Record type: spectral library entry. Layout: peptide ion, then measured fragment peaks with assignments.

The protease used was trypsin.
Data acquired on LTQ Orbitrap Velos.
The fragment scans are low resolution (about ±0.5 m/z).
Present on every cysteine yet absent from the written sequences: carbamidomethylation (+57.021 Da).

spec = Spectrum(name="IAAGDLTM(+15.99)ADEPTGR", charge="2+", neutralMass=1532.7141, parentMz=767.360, mz=[315.17, 382.23, 410.23, 412.23, 428.18, 430.26, 431.24, 456.26, 481.25, 511.31, 513.34, 523.45, 541.29, 544.45, 549.35, 559.31, 560.27, 594.34, 624.44, 639.65, 640.39, 642.36, 643.39, 657.41, 658.40, 666.48, 667.43, 674.36, 675.46, 676.28, 693.58, 701.52, 702.42, 703.39, 704.40, 707.39, 708.48, 710.94, 713.04, 714.18, 715.09, 720.34, 721.46, 722.49, 723.45, 724.50, 726.51, 727.39, 728.50, 729.46, 730.53, 731.53, 732.43, 733.40, 734.53, 735.57, 736.56, 737.62, 738.64, 739.47, 740.48, 744.37, 745.39, 746.37, 747.38, 748.59, 749.49, 750.45, 751.46, 752.59, 755.58, 757.61, 758.47, 771.33, 789.37, 791.39, 842.36, 860.32, 861.48, 892.35, 893.40, 920.48, 929.54, 957.38, 975.46, 976.46, 993.42, 994.42, 995.53, 1086.48, 1087.50, 1104.43, 1105.43, 1106.49, 1107.54, 1221.47, 1278.46, 1279.60, 1349.49, 1350.52], abundance=[40, 52, 169, 51, 149, 1000, 150, 57, 751, 49, 57, 56, 196, 41, 111, 459, 98, 49, 167, 89, 81, 78, 53, 40, 46, 142, 70, 363, 708, 114, 40, 50, 115, 55, 40, 61, 64, 146, 50, 57, 47, 46, 66, 76, 104, 51, 127, 66, 50, 59, 77, 54, 57, 74, 82, 275, 82, 41, 95, 51, 70, 51, 522, 149, 40, 226, 448, 310, 179, 49, 40, 271, 291, 45, 121, 53, 43, 143, 53, 402, 140, 57, 55, 48, 320, 134, 625, 265, 60, 150, 51, 480, 234, 240, 99, 94, 123, 63, 70, 44], ion=["y3-H2O", "", "b5-H2O", "y4-H2O", "b5", "y4", "y4 isotope", "", "", "", "a6", "", "b6", "", "", "y5", "y5 isotope", "", "", "", "", "b7", "", "", "", "y13-H2O²⁺", "", "y6", "y13²⁺", "", "", "", "", "", "", "", "", "y14²⁺", "", "", "", "", "", "", "", "", "", "", "", "", "", "", "", "", "", "", "", "", "", "", "", "", "y7", "y7 isotope", "", "", "", "", "", "", "", "", "prec-H2O²⁺", "b8-H2O", "b8", "", "b9-H2O", "b9", "b9 isotope", "y8", "y8 isotope", "", "", "b10-H2O", "b10", "b10 isotope", "y9", "y9 isotope", "", "b11-H2O", "b11-H2O isotope", "b11", "b11 isotope", "y10", "y10 isotope", "y11", "y12", "y12 isotope", "", ""])
Reliability: 99%

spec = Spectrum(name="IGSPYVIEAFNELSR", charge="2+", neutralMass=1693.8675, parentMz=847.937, mz=[330.07, 473.30, 504.26, 588.33, 589.33, 599.33, 600.30, 603.29, 617.29, 618.28, 619.31, 643.32, 684.52, 685.42, 700.03, 702.42, 711.35, 712.35, 713.34, 718.16, 719.50, 720.34, 729.53, 730.38, 731.37, 740.49, 741.42, 745.47, 751.42, 754.02, 754.99, 756.33, 763.00, 765.44, 766.42, 773.32, 774.21, 775.34, 779.35, 782.51, 784.55, 787.38, 789.52, 792.38, 793.24, 794.28, 795.61, 803.38, 804.45, 806.51, 808.51, 811.56, 812.47, 815.91, 817.19, 818.38, 819.36, 820.50, 821.48, 824.17, 825.17, 826.12, 827.12, 828.80, 829.72, 830.51, 831.48, 832.47, 833.46, 834.67, 835.59, 836.38, 837.54, 838.61, 859.36, 886.38, 888.44, 893.34, 912.46, 930.45, 931.41, 947.48, 965.41, 966.40, 967.44, 968.48, 999.66, 1000.48, 1025.13, 1027.77, 1074.54, 1075.69, 1077.55, 1078.47, 1079.46, 1080.58, 1156.49, 1177.52, 1178.50, 1433.71], abundance=[88, 81, 185, 83, 95, 221, 83, 78, 289, 370, 96, 74, 78, 77, 137, 78, 102, 237, 87, 75, 947, 75, 74, 211, 127, 83, 96, 102, 76, 572, 89, 87, 314, 478, 182, 91, 130, 98, 98, 86, 77, 76, 72, 73, 77, 79, 79, 133, 102, 83, 73, 104, 122, 146, 157, 114, 109, 98, 130, 96, 127, 92, 91, 269, 435, 485, 136, 98, 102, 146, 169, 608, 308, 248, 82, 120, 76, 102, 142, 134, 77, 83, 1000, 400, 113, 91, 72, 83, 79, 86, 107, 76, 134, 907, 417, 95, 86, 308, 147, 73], ion=["", "", "y4", "", "a6 or y10²⁺", "b6-H2O", "", "", "b6", "y5", "y5 isotope", "", "", "", "", "a7", "", "b7-H2O", "b7-H2O isotope", "", "y12²⁺", "", "", "b7", "b7 isotope", "", "", "", "", "y13-H2O²⁺", "", "", "y13²⁺", "y6", "y6 isotope", "", "", "", "", "", "", "", "", "", "", "", "", "", "", "", "", "", "", "", "", "", "", "", "", "", "", "", "", "", "", "", "", "", "", "", "", "y7", "y7 isotope", "", "b8", "", "", "", "b9-H2O", "b9", "b9 isotope", "", "y8", "y8 isotope", "", "", "", "", "", "", "", "", "b10", "y9", "y9 isotope", "", "", "y10", "y10 isotope", "b13"])
Reliability: 99%